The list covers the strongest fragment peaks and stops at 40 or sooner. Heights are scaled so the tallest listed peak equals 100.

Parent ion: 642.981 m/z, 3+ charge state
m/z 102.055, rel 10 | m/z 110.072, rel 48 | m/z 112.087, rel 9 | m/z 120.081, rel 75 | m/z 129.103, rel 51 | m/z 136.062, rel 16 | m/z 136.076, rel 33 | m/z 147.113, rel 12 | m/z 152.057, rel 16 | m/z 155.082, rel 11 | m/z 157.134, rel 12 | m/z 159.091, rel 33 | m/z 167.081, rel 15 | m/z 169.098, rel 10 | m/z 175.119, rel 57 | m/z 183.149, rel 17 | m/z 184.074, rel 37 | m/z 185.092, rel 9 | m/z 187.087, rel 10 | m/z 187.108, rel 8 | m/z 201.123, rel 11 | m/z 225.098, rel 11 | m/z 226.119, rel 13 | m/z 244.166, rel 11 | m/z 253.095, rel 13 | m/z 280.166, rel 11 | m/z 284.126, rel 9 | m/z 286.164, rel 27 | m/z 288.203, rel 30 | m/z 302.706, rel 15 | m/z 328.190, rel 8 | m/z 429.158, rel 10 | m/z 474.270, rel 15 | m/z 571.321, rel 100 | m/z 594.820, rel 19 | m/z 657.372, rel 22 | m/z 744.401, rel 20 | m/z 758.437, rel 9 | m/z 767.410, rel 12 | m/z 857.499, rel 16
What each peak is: 175.119 is y1 +R, 288.203 is y2 +I, 474.270 is y4 +GE, 571.321 is y5 +P, 286.164 is y5^2, 767.410 is b7, 226.119 is b2-H2O, 284.126 is PGE internal, 102.055 is Imm-E, 110.072 is Imm-H, 112.087 is Imm-R-NH3
Interpretation: DKVSHLSPDS[+79.9663]PLPGEIR
Probability: 65%
Lower-ranked matches: DKVSHLS[+79.9663]PDSPLPGEIR, 20%; none of these, 15%
From protein: Ubiquitin-like protease family profile domain-containing protein (NCU01366, V5IP91)
Position in protein: 1072-1088
Protein's organism: Neurospora crassa
Neutral mass: 1925.921 Da

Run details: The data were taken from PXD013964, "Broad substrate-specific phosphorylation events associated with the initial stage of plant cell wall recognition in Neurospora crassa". Sample species: Neurospora crassa. Experimental condition: strain: FGSC 2489; genotype: wild type; medium: Vogel's salts, pre-grown on 2% sucrose; treatment: glucomannodextrins; dose: 2 mM; time: 2 minute; extract: IMAC phosphopeptide enrichment. Digestion: trypsin. Data acquired on Q Exactive.